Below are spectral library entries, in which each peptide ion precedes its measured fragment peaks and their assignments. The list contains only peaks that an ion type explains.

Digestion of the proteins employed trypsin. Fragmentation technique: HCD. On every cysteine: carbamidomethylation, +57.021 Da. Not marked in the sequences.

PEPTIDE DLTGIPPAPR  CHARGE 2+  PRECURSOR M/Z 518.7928
74.0597: 226 "Imm-T" / 86.0960: 827 "Imm-L/I" / 141.1017: 103 "internal-PA-CO" / 159.0759: 91 "internal-TG" / 169.0966: 124 "internal-PA" / 175.1183: 115 "y1" / 197.1278: 51 "internal-LT-H2O" / 201.1226: 902 "a2"
215.1382: 46 "internal-LT" / 229.1172: 321 "b2" / 255.1438: 46 "y2-NH3" / 266.1487: 74 "internal-PPA" / 269.1596: 334 "y5 2+" / 272.1707: 77 "y2" / 312.1536: 118 "b3-H2O" / 330.1633: 60 "b3"
369.1750: 392 "b4-H2O" / 387.1859: 169 "b4" / 440.2597: 173 "y4" / 537.3121: 999 "y5" / 707.4154: 44 "y7"
Confidence: firm